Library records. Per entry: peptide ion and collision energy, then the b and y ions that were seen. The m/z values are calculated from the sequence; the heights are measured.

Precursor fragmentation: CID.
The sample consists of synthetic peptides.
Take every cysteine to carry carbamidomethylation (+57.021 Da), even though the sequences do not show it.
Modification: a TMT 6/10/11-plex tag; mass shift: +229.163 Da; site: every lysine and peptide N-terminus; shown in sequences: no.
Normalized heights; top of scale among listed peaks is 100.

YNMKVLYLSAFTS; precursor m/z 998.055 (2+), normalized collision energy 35
507.276	1 [b2]
512.235	1 [y5]
604.367	27 [b6(2+)]
638.317	4 [b3]
685.899	41 [b7(2+)]
742.441	53 [b8(2+)]
744.920	3 [y11(2+)]
785.957	41 [b9(2+)]
788.383	4 [y7]
801.942	3 [y12(2+)]
821.476	43 [b10(2+)]
895.010	100 [b11(2+)]
901.467	6 [y8]
945.534	57 [b12(2+)]
1094.643	10 [b5]
1207.727	12 [b6]
1357.793	3 [y10]
1370.791	7 [b7]
1483.875	5 [b8]
1488.833	1 [y11]
1570.907	2 [b9]

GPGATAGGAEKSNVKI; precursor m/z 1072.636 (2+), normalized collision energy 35
384.244	3 [b2]
441.266	3 [b3]
489.360	8 [y2]
512.303	11 [b4]
588.428	6 [y3]
613.351	8 [b5]
678.388	4 [b11(2+)]
684.388	15 [b6]
702.471	18 [y4]
730.945	14 [y10(2+)]
741.409	8 [b7]
766.464	3 [y11(2+)]
778.925	14 [b13(2+)]
789.503	19 [y5]
798.431	8 [b8]
828.459	4 [b14(2+)]
852.506	12 [y13(2+)]
869.468	31 [b9]
881.017	8 [y14(2+)]
929.544	76 [y15(2+)]
998.510	42 [b10]
1007.088	100 [b15(2+)]
1146.761	28 [y6]
1275.804	10 [y7]
1355.768	11 [b11]
1403.862	6 [y9]
1442.800	6 [b12]
1460.884	19 [y10]
1531.921	12 [y11]
1556.843	6 [b13]
1632.969	14 [y12]
1655.912	10 [b14]
1704.006	1 [y13]
1761.027	1 [y14]
1858.080	6 [y15]

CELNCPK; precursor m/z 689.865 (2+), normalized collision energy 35
376.276	21 [y1]
390.201	27 [b1]
430.747	1 [y5(2+)]
473.328	100 [y2]
519.243	68 [b2]
632.328	38 [b3]
633.359	41 [y3]
746.370	51 [b4]
747.402	61 [y4]
860.486	50 [y5]
906.401	49 [b5]
989.529	28 [y6]
1003.454	2 [b6]

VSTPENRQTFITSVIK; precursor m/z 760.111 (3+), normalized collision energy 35
329.239	13 [b1]
376.276	67 [y1]
388.758	1 [y5(2+)]
416.271	8 [b2]
445.300	2 [y6(2+)]
489.360	69 [y2]
507.283	14 [b7(2+)]
517.318	18 [b3]
518.834	5 [y7(2+)]
571.312	7 [b8(2+)]
588.428	26 [y3]
614.371	4 [b4]
621.836	6 [b9(2+)]
633.387	2 [y9(2+)]
675.460	26 [y4]
695.370	43 [b10(2+)]
711.438	6 [y10(2+)]
743.414	100 [b5]
751.912	17 [b11(2+)]
768.459	67 [y11(2+)]
776.508	31 [y5]
802.436	26 [b12(2+)]
832.980	4 [y12(2+)]
845.952	18 [b13(2+)]
857.457	6 [b6]
881.507	25 [y13(2+)]
889.592	17 [y6]
895.486	26 [b14(2+)]
932.031	17 [y14(2+)]
952.028	27 [b15(2+)]
975.547	75 [y15(2+)]
1013.558	4 [b7]
1036.660	7 [y7]
1137.708	5 [y8]
1141.616	1 [b8]
1265.767	7 [y9]
1502.816	1 [b11]

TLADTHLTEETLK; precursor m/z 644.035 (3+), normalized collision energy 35
331.218	2 [b1]
360.229	2 [y4(2+)]
376.276	59 [y1]
434.740	93 [b6(2+)]
444.302	2 [b2]
489.360	46 [y2]
491.282	33 [b7(2+)]
515.339	4 [b3]
531.816	2 [y7(2+)]
541.806	46 [b8(2+)]
590.407	57 [y3]
600.345	6 [y8(2+)]
606.327	42 [b9(2+)]
630.366	100 [b4]
650.869	18 [y9(2+)]
670.848	65 [b10(2+)]
708.383	1 [y10(2+)]
719.450	45 [y4]
721.372	45 [b11(2+)]
731.414	33 [b5]
743.901	1 [y11(2+)]
777.914	15 [b12(2+)]
800.443	4 [y12(2+)]
848.493	36 [y5]
868.473	18 [b6]
949.540	68 [y6]
981.557	6 [b7]
1062.624	17 [y7]

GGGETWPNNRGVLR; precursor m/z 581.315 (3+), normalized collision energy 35
175.119	9 [y1]
287.192	2 [b1]
288.203	4 [y2]
300.701	3 [y5(2+)]
344.213	2 [b2]
357.722	3 [y6(2+)]
387.271	2 [y3]
401.235	4 [b3]
444.293	13 [y4]
463.270	19 [y8(2+)]
530.277	56 [b4]
556.310	15 [y9(2+)]
600.394	2 [y5]
606.833	100 [y10(2+)]
631.325	60 [b5]
649.826	13 [b10(2+)]
671.355	2 [y11(2+)]
678.336	7 [b11(2+)]
699.865	2 [y12(2+)]
714.437	20 [y6]
727.871	54 [b12(2+)]
784.413	61 [b13(2+)]
817.404	27 [b6]
828.480	1 [y7]
925.533	3 [y8]
1028.500	2 [b8]

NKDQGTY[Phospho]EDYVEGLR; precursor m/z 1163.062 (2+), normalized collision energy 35
345.224	6 [y3]
474.267	4 [y4]
573.336	2 [y5]
612.253	1 [y9(2+)]
673.331	4 [b7(2+)]
691.287	2 [y11(2+)]
701.471	10 [b2]
736.399	62 [y6]
737.853	17 [b8(2+)]
795.366	3 [b9(2+)]
812.830	2 [y13(2+)]
816.498	100 [b3]
851.426	9 [y7]
876.898	3 [b10(2+)]
926.432	4 [b11(2+)]
944.557	14 [b4]
980.468	4 [y8]
990.953	6 [b12(2+)]
991.459	8 [y14(2+)]
1001.578	8 [b5]
1019.464	18 [b13(2+)]
1076.006	11 [b14(2+)]
1102.626	9 [b6]
1223.498	3 [y9]
1324.546	2 [y10]
1345.655	2 [b7]
1381.567	9 [y11]
1474.698	10 [b8]
1509.626	16 [y12]
1589.725	39 [b9]
1624.653	5 [y13]
1752.788	4 [b10]
1851.857	2 [b11]
1980.899	8 [b12]
1981.911	9 [y14]

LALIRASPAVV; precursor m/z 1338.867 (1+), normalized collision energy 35
414.291	43 [b2]
527.375	100 [b3]
640.460	89 [b4]
699.415	8 [y7]
796.561	57 [b5]
812.499	8 [y8]
867.598	13 [b6]
925.583	11 [y9]
954.630	36 [b7]
996.620	15 [y10]
1051.682	3 [b8]
1122.720	39 [b9]
1221.788	98 [b10]

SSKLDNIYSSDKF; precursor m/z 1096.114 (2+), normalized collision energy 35
523.344	58 [y2]
552.327	1 [b6(2+)]
608.869	1 [b7(2+)]
638.371	3 [y3]
725.403	7 [y4]
761.492	13 [b3]
812.435	16 [y5]
834.946	14 [b11(2+)]
874.576	10 [b4]
894.501	4 [y11(2+)]
938.017	11 [y12(2+)]
975.498	22 [y6]
989.603	100 [b5]
1013.575	34 [b12(2+)]
1103.646	8 [b6]
1202.625	64 [y8]
1216.730	15 [b7]
1317.652	12 [y9]
1379.793	11 [b8]
1430.736	6 [y10]
1466.826	3 [b9]
1553.858	1 [b10]
1668.885	50 [b11]
1875.026	1 [y12]